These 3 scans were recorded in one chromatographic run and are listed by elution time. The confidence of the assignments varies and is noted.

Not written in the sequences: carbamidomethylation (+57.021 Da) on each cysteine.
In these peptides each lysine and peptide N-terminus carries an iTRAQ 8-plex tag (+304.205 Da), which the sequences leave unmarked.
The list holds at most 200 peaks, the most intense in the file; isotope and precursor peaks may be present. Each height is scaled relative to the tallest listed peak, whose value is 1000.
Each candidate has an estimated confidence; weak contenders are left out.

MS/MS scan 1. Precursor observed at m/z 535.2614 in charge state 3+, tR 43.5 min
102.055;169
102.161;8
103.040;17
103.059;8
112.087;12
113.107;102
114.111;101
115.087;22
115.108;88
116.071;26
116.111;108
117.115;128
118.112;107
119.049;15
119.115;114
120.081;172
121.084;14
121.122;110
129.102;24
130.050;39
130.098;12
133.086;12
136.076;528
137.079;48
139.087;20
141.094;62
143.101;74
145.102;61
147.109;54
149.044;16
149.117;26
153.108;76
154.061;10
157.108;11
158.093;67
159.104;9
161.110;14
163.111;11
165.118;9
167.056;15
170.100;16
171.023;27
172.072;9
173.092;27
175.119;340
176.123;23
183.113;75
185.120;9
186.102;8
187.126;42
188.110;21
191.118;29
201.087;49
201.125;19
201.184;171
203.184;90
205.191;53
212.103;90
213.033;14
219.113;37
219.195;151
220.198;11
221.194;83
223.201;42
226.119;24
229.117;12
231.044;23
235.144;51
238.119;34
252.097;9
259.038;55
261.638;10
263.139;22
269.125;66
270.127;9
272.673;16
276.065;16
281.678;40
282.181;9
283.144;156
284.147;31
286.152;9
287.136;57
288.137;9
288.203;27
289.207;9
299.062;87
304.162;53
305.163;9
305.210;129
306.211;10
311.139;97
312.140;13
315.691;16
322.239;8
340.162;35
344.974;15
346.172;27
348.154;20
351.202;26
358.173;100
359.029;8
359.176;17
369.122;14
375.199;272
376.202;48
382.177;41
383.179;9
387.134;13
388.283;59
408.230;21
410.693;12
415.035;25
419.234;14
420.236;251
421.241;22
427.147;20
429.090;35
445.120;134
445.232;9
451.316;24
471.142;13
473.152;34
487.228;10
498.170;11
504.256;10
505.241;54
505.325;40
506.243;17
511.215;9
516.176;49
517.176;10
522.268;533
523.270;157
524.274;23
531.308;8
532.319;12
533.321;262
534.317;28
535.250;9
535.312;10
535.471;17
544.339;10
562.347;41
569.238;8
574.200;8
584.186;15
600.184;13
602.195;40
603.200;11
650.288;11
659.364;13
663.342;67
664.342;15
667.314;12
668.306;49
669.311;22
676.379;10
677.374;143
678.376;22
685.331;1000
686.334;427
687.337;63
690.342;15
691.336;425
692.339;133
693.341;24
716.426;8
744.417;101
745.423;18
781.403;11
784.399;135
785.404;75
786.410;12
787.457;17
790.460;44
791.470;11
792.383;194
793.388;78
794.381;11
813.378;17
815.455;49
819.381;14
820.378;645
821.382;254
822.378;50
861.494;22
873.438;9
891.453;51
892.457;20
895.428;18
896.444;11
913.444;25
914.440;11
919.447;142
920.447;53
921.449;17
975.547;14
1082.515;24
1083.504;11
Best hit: no reliable match
Neutral mass: 1602.762 Da

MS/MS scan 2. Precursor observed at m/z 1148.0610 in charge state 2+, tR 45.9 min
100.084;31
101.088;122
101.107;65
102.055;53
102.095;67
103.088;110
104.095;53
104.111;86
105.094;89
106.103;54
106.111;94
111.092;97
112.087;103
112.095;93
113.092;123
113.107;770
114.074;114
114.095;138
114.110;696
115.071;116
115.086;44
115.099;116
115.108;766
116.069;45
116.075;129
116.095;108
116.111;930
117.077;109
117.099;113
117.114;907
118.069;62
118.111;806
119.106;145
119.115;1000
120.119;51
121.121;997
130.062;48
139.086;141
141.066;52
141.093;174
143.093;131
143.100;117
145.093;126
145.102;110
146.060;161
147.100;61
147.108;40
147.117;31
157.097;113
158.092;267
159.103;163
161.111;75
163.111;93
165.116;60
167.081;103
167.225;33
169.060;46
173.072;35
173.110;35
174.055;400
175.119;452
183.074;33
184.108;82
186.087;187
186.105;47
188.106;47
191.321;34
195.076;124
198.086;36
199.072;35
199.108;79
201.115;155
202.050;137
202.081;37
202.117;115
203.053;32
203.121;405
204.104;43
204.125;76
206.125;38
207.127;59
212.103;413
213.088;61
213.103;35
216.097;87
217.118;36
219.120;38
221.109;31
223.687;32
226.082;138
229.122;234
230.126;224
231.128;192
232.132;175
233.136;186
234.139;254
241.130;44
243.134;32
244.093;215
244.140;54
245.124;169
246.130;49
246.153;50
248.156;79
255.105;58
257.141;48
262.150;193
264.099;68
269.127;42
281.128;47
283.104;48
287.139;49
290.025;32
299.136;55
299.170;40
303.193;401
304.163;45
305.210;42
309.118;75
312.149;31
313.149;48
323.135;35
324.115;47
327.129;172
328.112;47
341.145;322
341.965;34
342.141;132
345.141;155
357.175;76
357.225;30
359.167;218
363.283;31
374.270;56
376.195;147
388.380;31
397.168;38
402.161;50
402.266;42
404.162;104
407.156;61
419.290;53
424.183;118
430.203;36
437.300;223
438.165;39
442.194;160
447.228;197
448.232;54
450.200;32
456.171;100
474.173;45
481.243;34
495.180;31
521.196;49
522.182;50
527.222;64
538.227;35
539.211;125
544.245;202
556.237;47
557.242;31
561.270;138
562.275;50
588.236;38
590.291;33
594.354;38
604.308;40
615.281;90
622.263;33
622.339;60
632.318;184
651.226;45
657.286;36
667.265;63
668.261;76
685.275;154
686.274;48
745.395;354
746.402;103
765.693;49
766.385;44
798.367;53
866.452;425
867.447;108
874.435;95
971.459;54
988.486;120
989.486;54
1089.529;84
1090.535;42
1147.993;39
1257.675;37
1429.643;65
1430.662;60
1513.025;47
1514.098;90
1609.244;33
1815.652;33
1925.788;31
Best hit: unidentified
Neutral mass: 2294.107 Da

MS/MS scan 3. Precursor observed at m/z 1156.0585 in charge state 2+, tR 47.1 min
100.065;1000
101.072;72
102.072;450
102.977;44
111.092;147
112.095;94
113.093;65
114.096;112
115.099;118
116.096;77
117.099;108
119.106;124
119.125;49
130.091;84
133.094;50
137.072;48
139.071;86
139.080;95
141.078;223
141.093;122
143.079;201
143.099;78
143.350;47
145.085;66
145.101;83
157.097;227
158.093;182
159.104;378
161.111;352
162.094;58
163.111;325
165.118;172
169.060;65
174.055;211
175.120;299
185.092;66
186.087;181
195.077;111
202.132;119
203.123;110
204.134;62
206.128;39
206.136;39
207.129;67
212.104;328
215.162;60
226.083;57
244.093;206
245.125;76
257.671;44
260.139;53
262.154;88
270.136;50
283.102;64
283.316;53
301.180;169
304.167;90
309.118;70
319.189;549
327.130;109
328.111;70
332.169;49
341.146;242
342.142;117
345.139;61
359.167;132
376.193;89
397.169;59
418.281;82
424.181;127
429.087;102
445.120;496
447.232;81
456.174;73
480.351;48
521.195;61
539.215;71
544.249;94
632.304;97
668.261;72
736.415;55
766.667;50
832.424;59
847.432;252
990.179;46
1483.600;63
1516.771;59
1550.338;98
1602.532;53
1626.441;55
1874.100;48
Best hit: no reliable match
Neutral mass: 2310.102 Da

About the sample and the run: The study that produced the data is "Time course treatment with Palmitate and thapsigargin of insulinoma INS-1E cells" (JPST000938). The origin of the sample is Rattus rattus. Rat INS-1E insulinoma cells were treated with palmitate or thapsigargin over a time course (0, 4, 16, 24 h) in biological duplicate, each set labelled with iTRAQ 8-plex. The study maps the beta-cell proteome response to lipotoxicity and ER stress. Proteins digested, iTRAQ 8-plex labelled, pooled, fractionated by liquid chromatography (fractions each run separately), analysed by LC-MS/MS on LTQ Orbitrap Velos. Cleaved with trypsin. How were the spectra acquired? On LTQ Orbitrap Velos, using HCD.